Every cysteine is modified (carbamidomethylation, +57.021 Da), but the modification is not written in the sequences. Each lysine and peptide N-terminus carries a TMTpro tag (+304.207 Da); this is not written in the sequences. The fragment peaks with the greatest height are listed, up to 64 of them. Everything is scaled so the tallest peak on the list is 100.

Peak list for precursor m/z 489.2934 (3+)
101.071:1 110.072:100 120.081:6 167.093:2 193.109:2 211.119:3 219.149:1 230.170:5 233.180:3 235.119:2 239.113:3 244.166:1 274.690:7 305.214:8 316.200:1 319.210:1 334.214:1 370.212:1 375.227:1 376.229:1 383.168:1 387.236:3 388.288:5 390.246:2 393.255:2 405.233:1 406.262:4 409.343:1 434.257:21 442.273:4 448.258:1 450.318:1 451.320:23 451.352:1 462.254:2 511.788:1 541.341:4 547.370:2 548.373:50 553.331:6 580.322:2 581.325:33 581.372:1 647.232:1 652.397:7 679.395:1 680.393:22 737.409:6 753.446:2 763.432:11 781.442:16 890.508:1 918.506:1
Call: EFVTHPK
How sure: 0.99
Elemental formula: C56[13C]14H110N12[15N]4O17
Calculated monoisotopic mass: 1464.8586 Da
Precursor error: -0.2 ppm
Share of listed intensity explained: 83%
Cleavages seen: 6 of 6
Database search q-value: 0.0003
Source protein: Cytosol aminopeptidase (LAP3, P28838)
Protein positions: 470-476
Species: Homo sapiens
Neutral mass: 1464.858 Da
Residues whose order the peaks leave open: none
Explained peaks: 110.072 Imm-H; 120.081 Imm-F; 211.119 internal TH-CO; 235.119 internal HP; 239.113 internal TH; 274.690 y2++; 305.214 intact tag; 406.262 a1; 434.257 b1; 451.320 y1; 548.373 y2; 553.331 a2; 581.325 b2; 652.397 a3; 680.393 b3; 753.446 a4; 763.432 b4-H2O; 781.442 b4; 890.508 a5; 918.506 b5

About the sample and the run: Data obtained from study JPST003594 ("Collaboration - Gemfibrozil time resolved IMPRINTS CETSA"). The material is from Homo sapiens. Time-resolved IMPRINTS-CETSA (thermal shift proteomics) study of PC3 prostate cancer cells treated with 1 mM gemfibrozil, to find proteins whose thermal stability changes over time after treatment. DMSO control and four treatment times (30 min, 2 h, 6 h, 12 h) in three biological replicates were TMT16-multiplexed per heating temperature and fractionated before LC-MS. Conditions of this sample: strain: PC3; fraction: 12. The peptides come from proteins digested with trypsin. Acquisition details: instrument Q Exactive, fragmentation HCD.